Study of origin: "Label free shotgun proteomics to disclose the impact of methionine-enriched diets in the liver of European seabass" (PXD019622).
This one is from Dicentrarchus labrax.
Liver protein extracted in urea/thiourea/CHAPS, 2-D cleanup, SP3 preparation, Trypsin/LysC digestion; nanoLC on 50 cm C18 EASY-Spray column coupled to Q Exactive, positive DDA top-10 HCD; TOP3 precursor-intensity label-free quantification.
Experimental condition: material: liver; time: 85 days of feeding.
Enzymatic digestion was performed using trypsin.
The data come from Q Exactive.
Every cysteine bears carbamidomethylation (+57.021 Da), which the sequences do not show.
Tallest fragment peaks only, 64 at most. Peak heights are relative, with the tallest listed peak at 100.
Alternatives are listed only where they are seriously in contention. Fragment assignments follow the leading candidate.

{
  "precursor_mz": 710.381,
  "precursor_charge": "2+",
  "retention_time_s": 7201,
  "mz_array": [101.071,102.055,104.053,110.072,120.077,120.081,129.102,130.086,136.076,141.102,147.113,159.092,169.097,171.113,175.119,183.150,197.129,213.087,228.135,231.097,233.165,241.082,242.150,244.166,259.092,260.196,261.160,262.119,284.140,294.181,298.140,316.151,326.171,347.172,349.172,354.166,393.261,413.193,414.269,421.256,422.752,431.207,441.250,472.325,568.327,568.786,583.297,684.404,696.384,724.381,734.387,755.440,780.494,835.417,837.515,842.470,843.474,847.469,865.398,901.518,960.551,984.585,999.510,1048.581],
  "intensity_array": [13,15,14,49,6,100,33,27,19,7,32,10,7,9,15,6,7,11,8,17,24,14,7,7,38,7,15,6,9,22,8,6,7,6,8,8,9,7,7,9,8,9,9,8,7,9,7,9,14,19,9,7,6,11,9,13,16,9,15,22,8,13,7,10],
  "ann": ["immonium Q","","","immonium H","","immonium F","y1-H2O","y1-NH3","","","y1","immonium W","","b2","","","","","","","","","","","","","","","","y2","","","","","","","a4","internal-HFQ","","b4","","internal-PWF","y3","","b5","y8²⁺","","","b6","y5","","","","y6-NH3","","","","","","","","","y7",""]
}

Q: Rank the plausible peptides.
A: IGLHFQPWFFK - very high

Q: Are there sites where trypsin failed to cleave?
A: No missed sites.